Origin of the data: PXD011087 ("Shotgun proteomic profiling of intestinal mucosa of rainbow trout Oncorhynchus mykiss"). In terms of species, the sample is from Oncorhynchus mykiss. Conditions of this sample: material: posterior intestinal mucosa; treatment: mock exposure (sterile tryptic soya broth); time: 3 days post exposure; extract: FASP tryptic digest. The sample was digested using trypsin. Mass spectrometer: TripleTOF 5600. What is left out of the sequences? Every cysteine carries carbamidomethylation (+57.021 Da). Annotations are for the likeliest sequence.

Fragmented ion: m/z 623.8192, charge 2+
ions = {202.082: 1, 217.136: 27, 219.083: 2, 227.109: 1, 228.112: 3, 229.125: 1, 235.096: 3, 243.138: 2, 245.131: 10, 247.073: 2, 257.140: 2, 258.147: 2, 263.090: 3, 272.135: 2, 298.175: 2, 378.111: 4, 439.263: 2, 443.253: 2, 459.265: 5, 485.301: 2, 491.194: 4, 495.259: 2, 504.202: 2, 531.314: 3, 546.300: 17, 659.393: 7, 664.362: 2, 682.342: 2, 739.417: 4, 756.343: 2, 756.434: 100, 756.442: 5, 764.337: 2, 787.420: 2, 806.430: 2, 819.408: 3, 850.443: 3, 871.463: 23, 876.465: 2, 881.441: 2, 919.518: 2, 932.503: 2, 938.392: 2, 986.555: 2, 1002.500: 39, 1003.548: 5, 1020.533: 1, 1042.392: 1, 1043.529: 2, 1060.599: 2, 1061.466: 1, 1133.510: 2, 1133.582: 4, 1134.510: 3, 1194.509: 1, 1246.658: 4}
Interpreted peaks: 217.136 a2; 245.131 b2; 247.073 int. MD; 263.090 int. MM; 272.135 y2-NH3; 298.175 int. PLS; 378.111 int. MMD; 459.265 y4; 491.194 b4; 546.300 y5; 659.393 y6; 739.417 y7-NH3; 756.434 y7; 871.463 y8; 1002.500 y9
Matches: {"LMMDPLSGLNR": "firm, 99%"}
Precursor error: +2.3 ppm | Explained intensity: 75% | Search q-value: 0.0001 | Precursor neutral mass: 1245.624 Da